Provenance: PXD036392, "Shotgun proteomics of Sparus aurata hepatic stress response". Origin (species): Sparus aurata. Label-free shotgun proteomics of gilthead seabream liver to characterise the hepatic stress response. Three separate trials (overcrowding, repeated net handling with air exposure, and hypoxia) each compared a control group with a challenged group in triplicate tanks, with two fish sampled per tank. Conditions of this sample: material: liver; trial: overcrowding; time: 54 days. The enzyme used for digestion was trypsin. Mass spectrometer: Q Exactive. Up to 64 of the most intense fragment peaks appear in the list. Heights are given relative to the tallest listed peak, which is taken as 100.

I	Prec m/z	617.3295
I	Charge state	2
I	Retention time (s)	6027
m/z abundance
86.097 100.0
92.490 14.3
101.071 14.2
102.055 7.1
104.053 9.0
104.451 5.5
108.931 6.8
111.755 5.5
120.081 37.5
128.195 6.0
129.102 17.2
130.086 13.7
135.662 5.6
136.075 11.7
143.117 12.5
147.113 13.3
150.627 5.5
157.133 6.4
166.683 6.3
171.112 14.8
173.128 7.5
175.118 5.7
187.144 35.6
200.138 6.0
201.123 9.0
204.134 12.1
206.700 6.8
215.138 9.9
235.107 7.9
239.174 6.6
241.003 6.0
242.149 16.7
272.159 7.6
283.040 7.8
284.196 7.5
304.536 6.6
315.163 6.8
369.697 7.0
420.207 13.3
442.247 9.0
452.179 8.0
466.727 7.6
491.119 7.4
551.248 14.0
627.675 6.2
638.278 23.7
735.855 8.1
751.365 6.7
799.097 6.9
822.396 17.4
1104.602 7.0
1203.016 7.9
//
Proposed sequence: GLLQALSMSEGK [0.99]
PTMs: none; Molecular formula: C52H92N14O18S; Share of listed intensity explained: 56%; Bond coverage: 9 of 11; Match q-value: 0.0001; Observed mass: 1232.644 Da; Residues whose order the peaks leave open: G1-L2, S9-E10
Peak annotations: 86.10 (L/I immonium); 101.07 (Q immonium); 102.06 (E immonium); 104.05 (M immonium); 129.10 (y1-H2O); 130.09 (y1-NH3); 143.12 (a2); 147.11 (y1); 171.11 (b2); 173.13 (internal LS-CO); 201.12 (internal LS); 204.13 (y2); 242.15 (internal LQ); 272.16 (internal ALS); 284.20 (b3); 315.16 (y3-H2O); 420.21 (y4); 466.73 (y9-H2O++); 551.25 (y5); 638.28 (y6); 751.37 (y7); 822.40 (y8)